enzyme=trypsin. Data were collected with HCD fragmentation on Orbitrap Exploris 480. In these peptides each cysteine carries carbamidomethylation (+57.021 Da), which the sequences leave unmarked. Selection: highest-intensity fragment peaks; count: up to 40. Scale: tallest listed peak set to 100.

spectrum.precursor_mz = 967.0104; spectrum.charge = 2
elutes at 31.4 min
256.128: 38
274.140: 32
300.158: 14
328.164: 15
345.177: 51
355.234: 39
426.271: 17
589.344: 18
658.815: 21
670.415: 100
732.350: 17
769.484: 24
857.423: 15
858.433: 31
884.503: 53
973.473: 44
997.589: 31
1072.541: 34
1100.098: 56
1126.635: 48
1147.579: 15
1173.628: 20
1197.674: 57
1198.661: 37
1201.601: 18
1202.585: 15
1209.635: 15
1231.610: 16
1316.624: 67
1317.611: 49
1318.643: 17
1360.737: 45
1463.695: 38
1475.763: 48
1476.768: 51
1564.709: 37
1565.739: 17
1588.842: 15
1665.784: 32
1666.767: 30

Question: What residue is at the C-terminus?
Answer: Residue: lysine (K).

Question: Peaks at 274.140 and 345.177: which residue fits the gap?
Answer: Delta = 71.037; match: alanine (A) (residue mass 71.037).

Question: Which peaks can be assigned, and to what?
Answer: 670.415 y6; 769.484 y7 +V; 884.503 y8 +D; 997.589 y9 +I; 1126.635 y10 +E; 1197.674 y11 +A; 1360.737 y12 +Y; 1475.763 y13 +D; 1588.842 y14 +L; 274.140 b3 +SSV; 345.177 b4 +A; 256.128 b3-18; 300.158 internal ALD; 1476.768 y13 iso1

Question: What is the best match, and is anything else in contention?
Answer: SSVALDYAEIDVPEVVVK (firm)